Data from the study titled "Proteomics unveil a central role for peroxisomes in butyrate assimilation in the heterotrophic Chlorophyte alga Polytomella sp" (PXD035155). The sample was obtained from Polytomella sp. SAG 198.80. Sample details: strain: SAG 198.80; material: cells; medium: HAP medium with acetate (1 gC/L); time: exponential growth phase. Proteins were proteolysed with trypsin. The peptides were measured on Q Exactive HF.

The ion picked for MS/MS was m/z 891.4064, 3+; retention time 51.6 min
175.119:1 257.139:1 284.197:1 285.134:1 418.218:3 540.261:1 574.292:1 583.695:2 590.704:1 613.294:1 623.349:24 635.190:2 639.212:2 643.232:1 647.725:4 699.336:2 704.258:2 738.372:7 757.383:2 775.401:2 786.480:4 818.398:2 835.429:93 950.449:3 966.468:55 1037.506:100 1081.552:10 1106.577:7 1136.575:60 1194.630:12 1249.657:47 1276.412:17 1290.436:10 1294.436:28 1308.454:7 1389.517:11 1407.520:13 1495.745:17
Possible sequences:
- GAC[+57.0215]GC[+57.0215]ESNTGDGAGILVAM[+15.9949]PDTFLSR: 90%
Precursor mass error: +11.1 ppm; Share of listed intensity explained: 33%; Cleavages seen: 7 of 25; Order not fixed by the main ion series: G1-E6, S7-G14, L16-M19, T22-S25
Marked peaks: 835.429 = y7, 1294.436 = b14, 623.349 = y5, 1407.520 = b15, 1389.517 = b15-H2O, 738.372 = y6, 418.218 = y7 2+, 818.398 = y7-NH3, 635.190 = b6, 175.119 = y1, 284.197 = int. GIL